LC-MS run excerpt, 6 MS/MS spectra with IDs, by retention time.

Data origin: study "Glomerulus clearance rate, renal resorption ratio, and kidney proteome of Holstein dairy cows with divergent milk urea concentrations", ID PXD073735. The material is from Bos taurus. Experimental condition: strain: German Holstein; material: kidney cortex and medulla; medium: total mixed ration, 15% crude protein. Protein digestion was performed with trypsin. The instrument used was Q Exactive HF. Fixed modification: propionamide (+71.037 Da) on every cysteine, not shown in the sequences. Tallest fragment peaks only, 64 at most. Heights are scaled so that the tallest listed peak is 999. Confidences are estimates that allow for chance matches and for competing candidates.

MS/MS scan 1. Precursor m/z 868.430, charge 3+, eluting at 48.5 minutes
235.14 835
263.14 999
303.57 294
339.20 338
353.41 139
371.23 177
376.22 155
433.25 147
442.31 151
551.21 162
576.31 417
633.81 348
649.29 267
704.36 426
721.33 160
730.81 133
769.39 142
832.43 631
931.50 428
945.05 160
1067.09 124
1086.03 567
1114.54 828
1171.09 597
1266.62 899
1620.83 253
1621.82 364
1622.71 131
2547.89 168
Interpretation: VYLGPGSDGHPYSTQIVQQGSAVSR (good)
Molecular formula: C113H175N33O38
Calculated mass: 2602.2776 Da
Intensity explained: 60%
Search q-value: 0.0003
Protein match: Plexin B1 (PLXNB1, E1B7F6)
Organism: Bos taurus
Explained peaks: 576.31 [y6]; 704.36 [y7]; 832.43 [y8]; 931.50 [y9]; 1620.83 [y15]; 1086.03 [y21(2+)]; 1114.54 [y22(2+)]; 1171.09 [y23(2+)]; 263.14 [b2]; 376.22 [b3]; 433.25 [b4]; 235.14 [a2]

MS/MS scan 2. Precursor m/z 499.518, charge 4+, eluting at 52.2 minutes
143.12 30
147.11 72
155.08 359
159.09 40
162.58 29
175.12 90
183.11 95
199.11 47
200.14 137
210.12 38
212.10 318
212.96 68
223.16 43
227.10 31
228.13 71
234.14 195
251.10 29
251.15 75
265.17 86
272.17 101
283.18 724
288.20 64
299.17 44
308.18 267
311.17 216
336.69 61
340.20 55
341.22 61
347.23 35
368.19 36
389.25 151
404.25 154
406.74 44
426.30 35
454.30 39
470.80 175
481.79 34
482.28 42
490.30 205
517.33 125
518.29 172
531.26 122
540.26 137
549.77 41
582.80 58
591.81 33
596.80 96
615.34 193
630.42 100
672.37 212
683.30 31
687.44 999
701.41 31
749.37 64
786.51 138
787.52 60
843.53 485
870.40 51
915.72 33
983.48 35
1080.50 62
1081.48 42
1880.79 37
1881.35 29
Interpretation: QVSASELHTSGILGPETLR (good)
Molecular formula: C85H143N25O30
Calculated mass: 1994.0433 Da
Intensity explained: 24%
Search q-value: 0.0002
Protein match: Epiplakin 1 (EPPK1, A0A3Q1LMV9)
Organism: Bos taurus
Explained peaks: 175.12 [y1]; 288.20 [y2]; 389.25 [y3]; 518.29 [y4]; 615.34 [y5]; 308.18 [y5(2+)]; 672.37 [y6]; 336.69 [y6(2+)]; 228.13 [b2]; 299.17 [y5-H2O(2+)]; 210.12 [b2-H2O]; 368.19 [b4-H2O]; 1080.50 [b11-NH3]; 540.26 [b11-H2O(2+)]; 596.80 [b12-H2O(2+)]; 200.14 [a2]; 341.22 [internal GILG]

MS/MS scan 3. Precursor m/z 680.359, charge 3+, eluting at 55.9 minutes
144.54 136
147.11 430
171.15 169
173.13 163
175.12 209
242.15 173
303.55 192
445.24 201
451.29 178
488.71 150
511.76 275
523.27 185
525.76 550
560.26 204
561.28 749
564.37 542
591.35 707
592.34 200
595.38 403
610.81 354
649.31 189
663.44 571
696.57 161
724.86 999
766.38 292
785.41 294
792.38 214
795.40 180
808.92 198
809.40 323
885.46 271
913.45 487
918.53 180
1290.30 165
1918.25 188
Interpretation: SRPQPAEFHAVLDPAYIK (good)
Molecular formula: C94H143N25O26
Calculated mass: 2038.0636 Da
Intensity explained: 48%
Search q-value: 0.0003
Protein match: Sulfurtransferase (MPST, A0A3Q1M9D2)
Organism: Bos taurus
Explained peaks: 147.11 [y1]; 591.35 [y5]; 918.53 [y8]; 766.38 [b7]; 913.45 [b8]; 525.76 [b9(2+)]; 561.28 [b10(2+)]; 610.81 [b11(2+)]; 724.86 [b13(2+)]; 885.46 [a8]; 445.24 [internal PAYI]

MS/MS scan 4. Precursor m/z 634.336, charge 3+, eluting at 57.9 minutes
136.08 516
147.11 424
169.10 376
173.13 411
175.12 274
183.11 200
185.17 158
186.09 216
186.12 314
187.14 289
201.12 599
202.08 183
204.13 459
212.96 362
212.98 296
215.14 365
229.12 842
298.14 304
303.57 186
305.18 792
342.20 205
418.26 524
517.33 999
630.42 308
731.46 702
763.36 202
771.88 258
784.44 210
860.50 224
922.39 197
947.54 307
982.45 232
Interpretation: IDLPAENSNSETIVITGK (firm)
Molecular formula: C81H137N21O31
Calculated mass: 1899.9789 Da
Intensity explained: 71%
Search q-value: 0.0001
Protein match: Vigilin (HDLBP, A0A3Q1NND0)
Organism: Bos taurus
Explained peaks: 147.11 [y1]; 204.13 [y2]; 305.18 [y3]; 418.26 [y4]; 517.33 [y5]; 630.42 [y6]; 731.46 [y7]; 860.50 [y8]; 947.54 [y9]; 229.12 [b2]; 342.20 [b3]; 186.12 [y2-H2O]; 771.88 [y15-NH3(2+)]; 201.12 [a2]; 169.10 [internal PA]; 187.14 [internal TI-CO]; 202.08 [internal NS]; 215.14 [internal TI]; 298.14 [internal PAE]

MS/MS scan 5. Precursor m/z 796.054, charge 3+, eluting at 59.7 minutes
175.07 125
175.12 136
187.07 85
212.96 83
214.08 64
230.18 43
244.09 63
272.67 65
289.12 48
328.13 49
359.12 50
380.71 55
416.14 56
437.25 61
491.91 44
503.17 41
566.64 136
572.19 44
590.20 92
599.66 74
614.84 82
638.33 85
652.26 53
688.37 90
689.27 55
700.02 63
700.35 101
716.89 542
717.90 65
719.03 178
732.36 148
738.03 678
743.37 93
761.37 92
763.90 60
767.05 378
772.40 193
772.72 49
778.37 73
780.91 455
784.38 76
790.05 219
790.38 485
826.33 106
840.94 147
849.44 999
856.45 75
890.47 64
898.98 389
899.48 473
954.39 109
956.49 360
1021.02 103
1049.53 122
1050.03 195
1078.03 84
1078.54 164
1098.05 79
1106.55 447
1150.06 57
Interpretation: SSGGGEDVHQGFQNLLSEVNRR (firm)
Molecular formula: C98H156N34O36
Calculated mass: 2385.1421 Da
Intensity explained: 84%
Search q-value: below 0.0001
Protein match: Serpin B6 (SERPINB6, O02739)
Organism: Bos taurus
Explained peaks: 175.12 [y1]; 272.67 [y4(2+)]; 380.71 [y6(2+)]; 437.25 [y7(2+)]; 614.84 [y10(2+)]; 688.37 [y11(2+)]; 716.89 [y12(2+)]; 780.91 [y13(2+)]; 849.44 [y14(2+)]; 898.98 [y15(2+)]; 956.49 [y16(2+)]; 1021.02 [y17(2+)]; 1049.53 [y18(2+)]; 1078.03 [y19(2+)]; 719.03 [y19(3+)]; 1106.55 [y20(2+)]; 738.03 [y20(3+)]; 1150.06 [y21(2+)]; 767.05 [y21(3+)]; 175.07 [b2]; 289.12 [b4]; 590.20 [b7]; 689.27 [b8]; 826.33 [b9]; 954.39 [b10]; 743.37 [y6-NH3]; 856.45 [y7-NH3]; 772.40 [y13-NH3(2+)]; 840.94 [y14-NH3(2+)]; 890.47 [y15-NH3(2+)]; 1098.05 [y20-NH3(2+)]; 214.08 [b3-H2O]; 328.13 [b5-H2O]; 572.19 [b7-H2O]; 790.05 [precursor-H2O(3+)]; 790.38 [precursor-NH3(3+)]; 187.07 [internal GE]; 244.09 [internal GGE]; 359.12 [internal GGED]; 899.48 [y15(2+) M+1]; 1050.03 [y18(2+) M+1]

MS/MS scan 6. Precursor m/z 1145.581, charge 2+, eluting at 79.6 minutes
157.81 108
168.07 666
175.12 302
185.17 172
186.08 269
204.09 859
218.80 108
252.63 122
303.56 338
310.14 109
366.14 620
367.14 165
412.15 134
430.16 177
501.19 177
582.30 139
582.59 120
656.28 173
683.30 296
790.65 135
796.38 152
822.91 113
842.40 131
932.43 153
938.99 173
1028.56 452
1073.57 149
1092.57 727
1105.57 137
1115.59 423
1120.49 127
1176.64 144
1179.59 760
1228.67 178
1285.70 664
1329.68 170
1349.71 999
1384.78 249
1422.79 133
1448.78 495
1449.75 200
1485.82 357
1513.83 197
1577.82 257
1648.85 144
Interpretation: IVEGQDAEVGLSPWQVM(ox)LFR (good)
Molecular formula: C103H160N26O31S
Calculated mass: 2289.1464 Da
Intensity explained: 41%
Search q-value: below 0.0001
Protein match: Prothrombin (F2, P00735)
Organism: Bos taurus
Explained peaks: 175.12 [y1]; 582.30 [y4]; 1092.57 [y8]; 1179.59 [y9]; 1349.71 [y11]; 1448.78 [y12]; 1577.82 [y13]; 1648.85 [y14]; 842.40 [b8]; 1285.70 [y11-CH4SO]; 1384.78 [y12-CH4SO]; 1513.83 [y13-CH4SO]; 185.17 [a2]